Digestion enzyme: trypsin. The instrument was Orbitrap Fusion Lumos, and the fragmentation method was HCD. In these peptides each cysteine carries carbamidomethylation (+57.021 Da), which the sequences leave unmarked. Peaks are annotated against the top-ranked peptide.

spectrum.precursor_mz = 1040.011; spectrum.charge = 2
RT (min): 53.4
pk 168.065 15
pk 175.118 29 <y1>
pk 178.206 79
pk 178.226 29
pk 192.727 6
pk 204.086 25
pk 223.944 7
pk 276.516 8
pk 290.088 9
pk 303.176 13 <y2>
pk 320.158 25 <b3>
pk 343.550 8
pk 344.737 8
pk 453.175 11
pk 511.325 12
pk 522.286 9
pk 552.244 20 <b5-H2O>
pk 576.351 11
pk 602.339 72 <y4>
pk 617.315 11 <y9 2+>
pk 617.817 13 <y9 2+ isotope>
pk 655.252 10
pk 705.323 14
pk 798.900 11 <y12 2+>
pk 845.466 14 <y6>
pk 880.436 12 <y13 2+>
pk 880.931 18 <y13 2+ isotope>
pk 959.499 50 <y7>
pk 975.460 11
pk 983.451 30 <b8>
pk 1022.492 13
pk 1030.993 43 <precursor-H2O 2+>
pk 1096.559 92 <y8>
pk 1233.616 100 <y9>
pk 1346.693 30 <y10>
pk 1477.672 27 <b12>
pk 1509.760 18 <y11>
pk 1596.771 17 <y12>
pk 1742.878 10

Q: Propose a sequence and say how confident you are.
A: YGVYSYIHHNKDWIQR, 0.99

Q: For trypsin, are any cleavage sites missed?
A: Yes: after K11 (1 in all).

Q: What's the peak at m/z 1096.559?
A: The peak at m/z 1096.559 is the ion y8, which here means the last 8 residues (HNKDWIQR), charge 1+.